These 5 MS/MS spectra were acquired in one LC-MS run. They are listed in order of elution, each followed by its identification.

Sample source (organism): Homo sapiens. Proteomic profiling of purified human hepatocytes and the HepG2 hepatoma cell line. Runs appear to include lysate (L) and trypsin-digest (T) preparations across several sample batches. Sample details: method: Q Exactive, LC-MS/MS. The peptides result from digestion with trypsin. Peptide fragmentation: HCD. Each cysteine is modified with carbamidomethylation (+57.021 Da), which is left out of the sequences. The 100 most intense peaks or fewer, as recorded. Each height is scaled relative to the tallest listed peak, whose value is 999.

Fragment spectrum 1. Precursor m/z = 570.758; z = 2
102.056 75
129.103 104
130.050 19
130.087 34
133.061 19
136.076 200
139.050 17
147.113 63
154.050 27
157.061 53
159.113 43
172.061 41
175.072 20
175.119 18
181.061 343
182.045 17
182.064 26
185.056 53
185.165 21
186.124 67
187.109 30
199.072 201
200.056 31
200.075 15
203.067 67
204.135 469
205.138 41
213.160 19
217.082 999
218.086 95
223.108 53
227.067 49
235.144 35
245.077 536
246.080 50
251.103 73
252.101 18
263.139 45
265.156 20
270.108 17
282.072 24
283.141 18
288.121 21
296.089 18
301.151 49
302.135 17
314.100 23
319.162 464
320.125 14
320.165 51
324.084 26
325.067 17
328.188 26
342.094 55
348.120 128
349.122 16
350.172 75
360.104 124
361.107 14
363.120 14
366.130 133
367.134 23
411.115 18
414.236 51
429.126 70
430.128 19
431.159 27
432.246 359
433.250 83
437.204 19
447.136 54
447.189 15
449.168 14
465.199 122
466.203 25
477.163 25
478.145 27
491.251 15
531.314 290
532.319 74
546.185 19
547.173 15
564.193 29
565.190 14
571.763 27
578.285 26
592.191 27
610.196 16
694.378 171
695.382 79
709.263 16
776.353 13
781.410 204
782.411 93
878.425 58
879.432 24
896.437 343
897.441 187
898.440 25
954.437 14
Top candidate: DEDSYVIN[+0.9840]GK
Reliability: 99%
Competing matches: none found
Species: Homo sapiens
Observed mass: 1139.501 Da
Peak labels: 147.113 is y1; 204.135 is y2; 319.162 is y3; 432.246 is y4; 531.314 is y5; 694.378 is y6; 781.410 is y7; 896.437 is y8; 245.077 is b2; 360.104 is b3; 447.136 is b4; 610.196 is b5; 709.263 is b6; 129.103 is y1-H2O; 130.087 is y1-NH3; 186.124 is y2-H2O; 187.109 is y2-NH3; 301.151 is y3-H2O; 302.135 is y3-NH3; 414.236 is y4-H2O; 878.425 is y8-H2O; 227.067 is b2-H2O; 342.094 is b3-H2O; 429.126 is b4-H2O; 592.191 is b5-H2O; 217.082 is a2; 175.072 is DS-CO internal; 185.056 is DS-H2O internal; 185.165 is VI-CO internal; 203.067 is DS internal; 213.160 is VI internal; 223.108 is SY-CO internal; 235.144 is YV-CO internal; 251.103 is SY internal; 263.139 is YV internal; 328.188 is VIN[+0.9840] internal; 348.120 is DSY-H2O internal; 350.172 is SYV internal; 366.130 is DSY internal; 465.199 is DSYV internal; 491.251 is YVIN[+0.9840] internal; 102.056 is E immonium; 136.076 is Y immonium; 205.138 is y2 13C; 218.086 is a2 13C; 246.080 is b2 13C; 320.165 is y3 13C; 349.122 is DSY-H2O internal 13C; 361.107 is b3 13C; 367.134 is DSY internal 13C; 430.128 is b4-H2O 13C; 433.250 is y4 13C; 466.203 is DSYV internal 13C; 532.319 is y5 13C; 695.382 is y6 13C; 782.411 is y7 13C; 879.432 is y8-H2O 13C; 897.441 is y8 13C; 898.440 is y8 13C2

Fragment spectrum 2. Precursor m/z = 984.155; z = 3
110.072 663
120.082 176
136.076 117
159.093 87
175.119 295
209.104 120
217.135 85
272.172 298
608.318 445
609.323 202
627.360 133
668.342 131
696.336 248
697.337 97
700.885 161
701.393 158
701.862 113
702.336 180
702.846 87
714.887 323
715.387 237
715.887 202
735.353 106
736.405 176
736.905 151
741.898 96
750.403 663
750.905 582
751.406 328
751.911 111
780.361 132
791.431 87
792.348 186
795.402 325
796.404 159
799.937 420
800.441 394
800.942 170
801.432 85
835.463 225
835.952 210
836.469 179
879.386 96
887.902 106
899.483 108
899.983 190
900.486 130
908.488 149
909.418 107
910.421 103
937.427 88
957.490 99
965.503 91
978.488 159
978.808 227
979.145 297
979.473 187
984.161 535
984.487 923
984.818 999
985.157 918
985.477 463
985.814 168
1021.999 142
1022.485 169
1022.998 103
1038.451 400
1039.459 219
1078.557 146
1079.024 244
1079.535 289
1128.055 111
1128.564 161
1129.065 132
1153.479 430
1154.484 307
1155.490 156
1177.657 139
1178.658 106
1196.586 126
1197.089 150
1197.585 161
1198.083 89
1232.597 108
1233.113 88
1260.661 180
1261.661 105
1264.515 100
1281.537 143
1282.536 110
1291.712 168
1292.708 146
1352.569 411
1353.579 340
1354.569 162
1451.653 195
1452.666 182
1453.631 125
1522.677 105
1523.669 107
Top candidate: LSGTEAHVLGLVNHAVAQN[+0.9840]EEGDAAYQR
Reliability: 99%
Competing matches: none found
Species: Homo sapiens
Observed mass: 2949.443 Da
Peak labels: 175.119 is y1; 608.318 is y5; 780.361 is y7; 909.418 is y8; 1038.451 is y9; 1153.479 is y10; 1281.537 is y11; 1352.569 is y12; 1451.653 is y13; 1522.677 is y14; 1021.999 is y19++; 1128.055 is y21++; 1196.586 is y22++; 696.336 is b7; 795.402 is b8; 908.488 is b9; 965.503 is b10; 1177.657 is b12; 1291.712 is b13; 714.887 is b14++; 750.403 is b15++; 799.937 is b16++; 835.463 is b17++; 899.483 is b18++; 1264.515 is y11-NH3; 741.898 is b15-NH3++; 791.431 is b16-NH3++; 668.342 is a7; 978.488 is precursor-NH3+++; 209.104 is AH internal; 110.072 is H immonium; 136.076 is Y immonium; 609.323 is y5 13C; 697.337 is b7 13C; 715.387 is b14++ 13C; 715.887 is b14++ 13C2; 750.905 is b15++ 13C; 751.406 is b15++ 13C2; 751.911 is b15++ 13C3; 796.404 is b8 13C; 800.441 is b16++ 13C; 800.942 is b16++ 13C2; 899.983 is b18++ 13C; 900.486 is b18++ 13C2; 910.421 is y8 13C; 1039.459 is y9 13C; 1128.564 is y21++ 13C; 1129.065 is y21++ 13C2; 1154.484 is y10 13C; 1155.490 is y10 13C2; 1178.658 is b12 13C; 1197.089 is y22++ 13C; 1197.585 is y22++ 13C2; 1198.083 is y22++ 13C3; 1282.536 is y11 13C; 1292.708 is b13 13C; 1353.579 is y12 13C; 1452.666 is y13 13C; 1523.669 is y14 13C

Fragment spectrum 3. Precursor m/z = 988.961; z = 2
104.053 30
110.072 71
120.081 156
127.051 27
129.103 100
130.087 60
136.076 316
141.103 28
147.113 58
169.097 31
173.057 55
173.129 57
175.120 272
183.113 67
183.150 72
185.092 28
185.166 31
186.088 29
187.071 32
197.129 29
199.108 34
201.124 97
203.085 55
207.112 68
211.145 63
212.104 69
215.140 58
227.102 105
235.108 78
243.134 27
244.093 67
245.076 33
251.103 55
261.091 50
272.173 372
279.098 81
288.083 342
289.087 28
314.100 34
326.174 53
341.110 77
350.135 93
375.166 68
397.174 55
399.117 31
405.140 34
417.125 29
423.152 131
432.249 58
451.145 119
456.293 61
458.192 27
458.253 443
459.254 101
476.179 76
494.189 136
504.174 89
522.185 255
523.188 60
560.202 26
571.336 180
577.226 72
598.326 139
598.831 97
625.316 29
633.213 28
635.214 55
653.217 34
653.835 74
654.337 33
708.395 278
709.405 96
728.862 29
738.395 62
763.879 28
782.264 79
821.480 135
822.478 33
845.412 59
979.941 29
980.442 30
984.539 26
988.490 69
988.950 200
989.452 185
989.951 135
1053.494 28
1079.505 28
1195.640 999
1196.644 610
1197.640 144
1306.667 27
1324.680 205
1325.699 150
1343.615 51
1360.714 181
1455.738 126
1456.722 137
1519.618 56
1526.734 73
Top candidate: N[+0.9840]GDYAMEPNYLHIWPR
Reliability: 99%
Competing matches: none found
Species: Homo sapiens
Observed mass: 1975.907 Da
Peak labels: 175.120 is y1; 272.173 is y2; 458.253 is y3; 571.336 is y4; 708.395 is y5; 821.480 is y6; 984.539 is y7; 1195.640 is y9; 598.326 is y9++; 1324.680 is y10; 1455.738 is y11; 1526.734 is y12; 763.879 is y12++; 845.412 is y13++; 173.057 is b2; 288.083 is b3; 451.145 is b4; 522.185 is b5; 653.217 is b6; 782.264 is b7; 1306.667 is y10-H2O; 653.835 is y10-H2O++; 504.174 is b5-H2O; 635.214 is b6-H2O; 423.152 is a4; 494.189 is a5; 979.941 is precursor-H2O++; 988.950 is precursor++; 199.108 is EP-CO internal; 203.085 is AM internal; 207.112 is YA-CO internal; 212.104 is PN internal; 227.102 is EP internal; 235.108 is YA internal; 251.103 is DY-CO internal; 261.091 is ME internal; 279.098 is DY internal; 350.135 is DYA internal; 375.166 is PNY internal; 738.395 is PNYLHI internal; 104.053 is M immonium; 110.072 is H immonium; 136.076 is Y immonium; 289.087 is b3 13C; 459.254 is y3 13C; 523.188 is b5 13C; 598.831 is y9++ 13C; 654.337 is y10-H2O++ 13C; 709.405 is y5 13C; 822.478 is y6 13C; 980.442 is precursor-H2O++ 13C; 989.452 is precursor++ 13C; 989.951 is precursor++ 13C2; 1196.644 is y9 13C; 1197.640 is y9 13C2

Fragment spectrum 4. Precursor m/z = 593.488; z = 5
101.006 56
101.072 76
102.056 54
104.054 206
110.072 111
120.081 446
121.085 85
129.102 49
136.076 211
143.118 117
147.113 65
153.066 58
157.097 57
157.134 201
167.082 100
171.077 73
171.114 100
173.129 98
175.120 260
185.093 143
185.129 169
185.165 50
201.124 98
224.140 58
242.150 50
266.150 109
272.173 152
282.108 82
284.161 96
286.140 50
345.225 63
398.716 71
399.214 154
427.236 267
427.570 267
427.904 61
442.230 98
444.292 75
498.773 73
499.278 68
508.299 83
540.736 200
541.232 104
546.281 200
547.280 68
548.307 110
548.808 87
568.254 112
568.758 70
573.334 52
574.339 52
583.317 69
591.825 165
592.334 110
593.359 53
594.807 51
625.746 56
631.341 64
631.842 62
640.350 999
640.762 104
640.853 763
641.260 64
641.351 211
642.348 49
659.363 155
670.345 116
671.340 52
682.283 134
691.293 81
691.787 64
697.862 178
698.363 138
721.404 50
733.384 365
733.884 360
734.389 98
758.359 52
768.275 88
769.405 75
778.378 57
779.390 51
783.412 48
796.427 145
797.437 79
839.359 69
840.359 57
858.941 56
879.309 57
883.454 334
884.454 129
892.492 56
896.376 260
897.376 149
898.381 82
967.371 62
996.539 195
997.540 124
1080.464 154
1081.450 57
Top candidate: IAQN[+0.9840]DHDLGDMSTVADPSVISHLFSHR
Reliability: 85%
Competing matches: IAQ[+0.9840]NDHDLGDMSTVADPSVISHLFSHR [10%]
Species: Homo sapiens
Observed mass: 2962.404 Da
Peak labels (first sequence): 175.120 is y1; 399.214 is y3; 546.281 is y4; 659.363 is y5; 796.427 is y6; 398.716 is y6++; 266.150 is y6+++; 883.454 is y7; 442.230 is y7++; 996.539 is y8; 498.773 is y8++; 548.307 is y9++; 591.825 is y10++; 640.350 is y11++; 427.236 is y11+++; 697.862 is y12++; 733.384 is y13++; 185.129 is b2; 1080.464 is b10; 540.736 is b10++; 583.317 is y10-NH3++; 631.341 is y11-H2O++; 640.762 is b12-H2O++; 691.293 is b13-H2O++; 157.134 is a2; 143.118 is LG-CO internal; 157.097 is PS-CO internal; 167.082 is PS-H2O internal; 171.114 is LG internal; 173.129 is TV-CO internal; 185.093 is PS internal; 201.124 is TV internal; 284.161 is PSV internal; 286.140 is DLG internal; 101.072 is Q immonium; 104.054 is M immonium; 110.072 is H immonium; 120.081 is F immonium; 121.085 is F immonium 13C; 427.570 is y11+++ 13C; 427.904 is y11+++ 13C2; 499.278 is y8++ 13C; 547.280 is y4 13C; 548.808 is y9++ 13C; 631.842 is y11-H2O++ 13C; 640.853 is y11++ 13C; 641.260 is b12-H2O++ 13C; 641.351 is y11++ 13C2; 698.363 is y12++ 13C; 733.884 is y13++ 13C; 734.389 is y13++ 13C2; 884.454 is y7 13C; 997.540 is y8 13C

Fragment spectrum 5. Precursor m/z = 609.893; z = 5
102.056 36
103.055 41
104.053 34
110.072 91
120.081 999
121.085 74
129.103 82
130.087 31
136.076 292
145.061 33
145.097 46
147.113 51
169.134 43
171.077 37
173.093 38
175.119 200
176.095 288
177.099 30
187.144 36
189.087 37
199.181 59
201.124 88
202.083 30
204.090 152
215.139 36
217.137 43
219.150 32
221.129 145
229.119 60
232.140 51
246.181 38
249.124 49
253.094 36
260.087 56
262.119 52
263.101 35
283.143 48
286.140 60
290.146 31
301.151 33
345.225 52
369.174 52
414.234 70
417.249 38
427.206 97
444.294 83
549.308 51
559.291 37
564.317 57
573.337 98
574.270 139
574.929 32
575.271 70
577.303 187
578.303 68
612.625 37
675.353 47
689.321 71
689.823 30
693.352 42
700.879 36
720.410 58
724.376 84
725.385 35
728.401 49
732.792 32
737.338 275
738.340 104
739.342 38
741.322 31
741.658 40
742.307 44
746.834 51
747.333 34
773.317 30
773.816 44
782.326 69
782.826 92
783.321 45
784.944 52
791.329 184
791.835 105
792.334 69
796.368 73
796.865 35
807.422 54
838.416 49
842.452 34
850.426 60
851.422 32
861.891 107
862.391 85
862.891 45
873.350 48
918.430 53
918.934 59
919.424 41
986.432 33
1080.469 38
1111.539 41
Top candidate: KGDLYFNSGDLLMVDHENFIYFHDR
Reliability: 99%
Competing matches: none found
Species: Homo sapiens
Observed mass: 3044.429 Da
Peak labels: 175.119 is y1; 290.146 is y2; 427.206 is y3; 574.270 is y4; 737.338 is y5; 369.174 is y5++; 850.426 is y6; 1111.539 is y8; 689.321 is y10++; 746.834 is y11++; 796.368 is y12++; 861.891 is y13++; 574.929 is y13+++; 918.430 is y14++; 612.625 is y14+++; 301.151 is b3; 414.234 is b4; 577.303 is b5; 724.376 is b6; 838.416 is b7; 283.143 is b3-H2O; 559.291 is b5-H2O; 1080.469 is b10-NH3; 549.308 is a5; 145.061 is SG internal; 201.124 is DL-CO internal; 202.083 is NS internal; 229.119 is DL internal; 253.094 is DH internal; 260.087 is SGD internal; 262.119 is FN internal; 286.140 is GDL internal; 102.056 is E immonium; 104.053 is M immonium; 110.072 is H immonium; 120.081 is F immonium; 136.076 is Y immonium; 121.085 is F immonium 13C; 575.271 is y4 13C; 578.303 is b5 13C; 689.823 is y10++ 13C; 725.385 is b6 13C; 738.340 is y5 13C; 739.342 is y5 13C2; 747.333 is y11++ 13C; 796.865 is y12++ 13C; 851.422 is y6 13C; 862.391 is y13++ 13C; 862.891 is y13++ 13C2; 918.934 is y14++ 13C